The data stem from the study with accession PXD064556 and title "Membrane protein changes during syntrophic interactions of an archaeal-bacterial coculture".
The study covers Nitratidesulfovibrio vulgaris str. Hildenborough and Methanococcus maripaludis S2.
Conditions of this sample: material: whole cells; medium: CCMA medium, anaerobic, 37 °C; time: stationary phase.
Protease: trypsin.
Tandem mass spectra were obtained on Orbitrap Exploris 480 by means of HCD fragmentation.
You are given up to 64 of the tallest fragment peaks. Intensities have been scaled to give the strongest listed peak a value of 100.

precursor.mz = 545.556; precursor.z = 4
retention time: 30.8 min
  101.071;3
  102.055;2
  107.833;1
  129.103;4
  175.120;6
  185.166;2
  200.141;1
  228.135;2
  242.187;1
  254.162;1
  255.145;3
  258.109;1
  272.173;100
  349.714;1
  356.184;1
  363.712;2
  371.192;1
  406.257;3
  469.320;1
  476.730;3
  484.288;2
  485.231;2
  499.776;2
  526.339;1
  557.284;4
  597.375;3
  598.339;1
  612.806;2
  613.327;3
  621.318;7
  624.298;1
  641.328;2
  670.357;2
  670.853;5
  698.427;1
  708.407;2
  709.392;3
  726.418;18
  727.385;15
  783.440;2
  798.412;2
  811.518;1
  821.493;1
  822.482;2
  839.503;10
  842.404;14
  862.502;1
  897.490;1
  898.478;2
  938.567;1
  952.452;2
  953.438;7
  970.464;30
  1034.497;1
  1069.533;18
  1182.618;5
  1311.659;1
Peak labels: 175.120 = y1 | 272.173 = y2 | 499.776 = y9^2 | 557.284 = y10^2 | 621.318 = y11^2 | 670.853 = y12^2 | 242.187 = b2 | 469.320 = b4 | 526.339 = b5 | 597.375 = b6 | 726.418 = b7 | 363.712 = b7^2 | 839.503 = b8 | 938.567 = b9 | 598.339 = b17^3 | 254.162 = y2-H2O | 255.145 = y2-NH3 | 612.806 = y11-NH3^2 | 708.407 = b7-H2O | 709.392 = b7-NH3 | 821.493 = b8-H2O | 822.482 = b8-NH3 | 698.427 = a7 | 200.141 = NL-CO internal | 228.135 = NL internal | 258.109 = GAE internal | 371.192 = LGAE internal | 101.071 = imm Q | 102.055 = imm E
Call: LKNLGAEIVQDGLRIDGDPR
Estimated confidence: 98%
Mods: none
Chemical formula: C93H159N29O31
Explained intensity: 60%
Cleavages seen: 12 of 19
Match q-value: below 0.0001
Protein: Flavodoxin (DVU_2680, P00323)
Protein positions: 112-131